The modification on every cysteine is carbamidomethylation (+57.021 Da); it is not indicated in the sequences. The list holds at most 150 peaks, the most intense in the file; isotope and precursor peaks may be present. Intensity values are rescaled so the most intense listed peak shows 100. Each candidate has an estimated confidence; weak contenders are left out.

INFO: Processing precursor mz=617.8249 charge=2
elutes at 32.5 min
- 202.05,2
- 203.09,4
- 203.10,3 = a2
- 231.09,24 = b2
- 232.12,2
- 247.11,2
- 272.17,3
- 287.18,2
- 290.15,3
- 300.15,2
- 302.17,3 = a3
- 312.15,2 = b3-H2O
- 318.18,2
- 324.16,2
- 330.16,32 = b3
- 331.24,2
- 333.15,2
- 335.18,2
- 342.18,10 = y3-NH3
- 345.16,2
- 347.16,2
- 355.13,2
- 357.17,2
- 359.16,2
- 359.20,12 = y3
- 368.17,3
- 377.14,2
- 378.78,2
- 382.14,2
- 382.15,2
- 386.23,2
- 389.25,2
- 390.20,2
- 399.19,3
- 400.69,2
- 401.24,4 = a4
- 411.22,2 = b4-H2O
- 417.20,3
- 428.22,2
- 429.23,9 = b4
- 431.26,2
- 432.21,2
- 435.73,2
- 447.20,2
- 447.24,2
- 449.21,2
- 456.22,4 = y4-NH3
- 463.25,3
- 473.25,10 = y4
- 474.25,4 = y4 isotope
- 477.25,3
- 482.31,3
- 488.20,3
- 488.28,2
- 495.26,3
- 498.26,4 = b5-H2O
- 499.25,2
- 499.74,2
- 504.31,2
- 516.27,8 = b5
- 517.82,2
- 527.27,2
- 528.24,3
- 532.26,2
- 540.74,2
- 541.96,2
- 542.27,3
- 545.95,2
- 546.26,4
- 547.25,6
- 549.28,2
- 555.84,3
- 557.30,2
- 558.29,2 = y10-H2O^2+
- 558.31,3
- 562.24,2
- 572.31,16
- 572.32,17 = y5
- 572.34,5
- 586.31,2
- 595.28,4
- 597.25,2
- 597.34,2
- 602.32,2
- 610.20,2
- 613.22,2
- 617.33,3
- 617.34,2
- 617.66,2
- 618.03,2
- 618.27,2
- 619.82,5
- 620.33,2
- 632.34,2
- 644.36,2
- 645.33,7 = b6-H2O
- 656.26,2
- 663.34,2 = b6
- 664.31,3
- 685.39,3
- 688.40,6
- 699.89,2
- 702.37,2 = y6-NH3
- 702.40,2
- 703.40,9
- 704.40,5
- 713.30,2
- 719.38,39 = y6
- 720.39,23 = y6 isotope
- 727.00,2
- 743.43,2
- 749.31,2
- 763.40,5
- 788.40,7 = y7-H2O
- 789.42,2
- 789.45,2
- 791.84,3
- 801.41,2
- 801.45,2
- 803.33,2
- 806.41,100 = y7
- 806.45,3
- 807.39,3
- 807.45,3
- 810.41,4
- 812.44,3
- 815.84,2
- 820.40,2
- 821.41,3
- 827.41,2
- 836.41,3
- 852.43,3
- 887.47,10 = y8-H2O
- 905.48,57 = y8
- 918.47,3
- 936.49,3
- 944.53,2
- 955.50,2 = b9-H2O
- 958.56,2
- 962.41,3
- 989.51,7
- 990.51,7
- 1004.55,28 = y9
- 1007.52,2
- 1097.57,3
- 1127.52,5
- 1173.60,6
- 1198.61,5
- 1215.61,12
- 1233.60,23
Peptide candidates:
* TEVVSFVNPSR [99%]
PTMs: none
Calculated mass: 1233.6354 Da
Error: -0.1 ppm
Intensity explained: 54%
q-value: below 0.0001
Neutral mass: 1233.635 Da
Residues the ladder does not order: T1-E2, P9-R11

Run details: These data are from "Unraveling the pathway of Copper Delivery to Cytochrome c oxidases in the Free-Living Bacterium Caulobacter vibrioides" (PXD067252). Sample species: Caulobacter vibrioides NA1000. Experimental condition: strain: NA1000; material: whole cells. The protein sample was treated with trypsin for digestion. The peptides were measured on timsTOF Pro.